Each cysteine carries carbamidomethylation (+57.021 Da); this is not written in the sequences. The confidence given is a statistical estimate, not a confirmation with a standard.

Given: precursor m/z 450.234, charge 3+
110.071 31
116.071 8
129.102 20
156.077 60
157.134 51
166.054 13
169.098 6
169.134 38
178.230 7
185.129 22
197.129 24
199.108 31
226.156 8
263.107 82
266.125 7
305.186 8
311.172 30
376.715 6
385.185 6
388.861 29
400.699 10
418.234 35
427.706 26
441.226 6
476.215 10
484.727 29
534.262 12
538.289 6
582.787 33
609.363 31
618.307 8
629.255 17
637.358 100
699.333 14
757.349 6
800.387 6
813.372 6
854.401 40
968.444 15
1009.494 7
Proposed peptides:
1. LAPVNPKDETQH	99%
Backbone bonds with an ion: 10 of 11; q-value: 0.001
Marked peaks: 156.077 y1, 157.134 a2, 854.401 y7, 169.134 int(PV-CO), 418.234 b8^2, 582.787 y10^2, 110.071 H immonium, 311.172 int(PVN), 388.861 y10^3, 484.727 y8^2, 427.706 y7^2, 197.129 int(PV), 185.129 b2, 629.255 y5, 968.444 y8, 699.333 int(PKDETQ), 534.262 y9^2, 476.215 y8-NH3^2, 618.307 y11^2, 226.156 int(PK), 266.125 y2-H2O, 757.349 y6, 385.185 y3, 169.098 int(AP)

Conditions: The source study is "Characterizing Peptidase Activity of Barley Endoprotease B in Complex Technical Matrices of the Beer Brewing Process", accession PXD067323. Species in the dataset: Hordeum vulgare subsp. vulgare and Komagataella phaffii. Peptides analyzed as is, no protease digest. For these measurements the instrument was Orbitrap Fusion Lumos and fragmentation was done by HCD.